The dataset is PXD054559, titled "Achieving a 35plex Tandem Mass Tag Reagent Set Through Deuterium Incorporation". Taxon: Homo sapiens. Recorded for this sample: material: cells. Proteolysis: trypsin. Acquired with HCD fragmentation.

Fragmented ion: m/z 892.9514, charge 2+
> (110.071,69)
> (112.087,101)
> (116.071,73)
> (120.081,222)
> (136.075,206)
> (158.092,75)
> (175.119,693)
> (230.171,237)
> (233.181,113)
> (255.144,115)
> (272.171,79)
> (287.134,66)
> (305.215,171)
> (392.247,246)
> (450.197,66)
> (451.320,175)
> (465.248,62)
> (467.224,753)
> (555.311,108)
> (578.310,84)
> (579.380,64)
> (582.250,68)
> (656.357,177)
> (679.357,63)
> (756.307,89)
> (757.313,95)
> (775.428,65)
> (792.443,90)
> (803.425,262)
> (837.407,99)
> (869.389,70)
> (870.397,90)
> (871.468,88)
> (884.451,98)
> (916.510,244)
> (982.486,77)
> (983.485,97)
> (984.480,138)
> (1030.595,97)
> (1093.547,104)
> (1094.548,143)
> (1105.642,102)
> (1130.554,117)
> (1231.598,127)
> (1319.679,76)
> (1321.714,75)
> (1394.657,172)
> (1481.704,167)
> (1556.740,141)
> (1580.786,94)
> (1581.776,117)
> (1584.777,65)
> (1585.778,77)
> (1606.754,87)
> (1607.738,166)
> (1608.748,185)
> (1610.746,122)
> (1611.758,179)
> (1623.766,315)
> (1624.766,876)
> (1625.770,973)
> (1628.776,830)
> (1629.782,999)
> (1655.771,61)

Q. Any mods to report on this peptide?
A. Yes. On the peptide: a TMTpro tag on the N-terminus.

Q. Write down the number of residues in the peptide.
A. 12 amino acid residues.

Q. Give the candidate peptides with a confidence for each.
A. (+304.21)-SYTFLISSDYER (99%)

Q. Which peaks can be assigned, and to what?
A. imm. R-NH3 (112.087) | imm. F (120.081) | imm. Y (136.075) | y1-NH3 (158.092) | y1 (175.119) | y2-NH3 (287.134) | intact tag (305.215) | b1 (392.247) | y3-NH3 (450.197) | y3 (467.224) | b2 (555.311) | y4 (582.250) | b3 (656.357) | y6 (756.307) | a4 (775.428) | b4 (803.425) | y7 (869.389) | precursor-NH3^2+ (884.451) | b5 (916.510) | y8 (982.486)
Further peaks fit a co-eluting peptide: (+304.21)-SADTLWDIQK(+304.21) (2+, m/z 893.01): y1 (451.320) | b3 (578.310) | y2 (579.380) | b4 (679.357) | b5 (792.443) | b7 (1093.547)